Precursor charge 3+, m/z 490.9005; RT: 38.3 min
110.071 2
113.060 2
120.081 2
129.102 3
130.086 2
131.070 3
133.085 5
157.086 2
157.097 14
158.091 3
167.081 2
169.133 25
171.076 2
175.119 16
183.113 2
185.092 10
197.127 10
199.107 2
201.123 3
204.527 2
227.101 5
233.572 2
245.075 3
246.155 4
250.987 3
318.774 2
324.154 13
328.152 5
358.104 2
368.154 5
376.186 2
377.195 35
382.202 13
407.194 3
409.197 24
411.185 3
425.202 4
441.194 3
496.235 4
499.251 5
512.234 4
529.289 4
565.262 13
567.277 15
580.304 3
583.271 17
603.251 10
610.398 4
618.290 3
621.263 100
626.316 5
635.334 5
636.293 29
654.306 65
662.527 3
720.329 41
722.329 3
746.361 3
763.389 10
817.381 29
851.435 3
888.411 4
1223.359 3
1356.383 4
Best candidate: SPPETAAPVEDMAR, very high, 99%
Mods: none; Molecular formula: C61H99N17O23S; Theoretical neutral mass: 1469.6820 Da; Matched intensity: 82%; Cleavages seen: 10 of 13
Fragment matches: 157.10: a2; 158.09: y1-NH3; 167.08: b2-H2O; 169.13: internal PV-CO; 175.12: y1; 185.09: b2; 197.13: internal PV; 199.11: internal PE-CO; 227.10: internal PE; 245.08: internal ED; 246.16: y2; 324.15: internal PPE; 328.15: internal PET; 377.20: y3; 409.20: y7^2; 411.19: b4; 425.20: internal PPET; 441.19: internal PVED; 496.24: internal PPETA; 512.23: b5; 565.26: b6-H2O; 567.28: internal PPETAA; 583.27: b6; 603.25: y5-H2O; 621.26: y5; 626.32: a7; 636.29: b7-H2O; 654.31: b7; 720.33: y6; 817.38: y7; 888.41: y8

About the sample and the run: The sample was sourced from Homo sapiens. Cleaved with trypsin. Fragmented using HCD.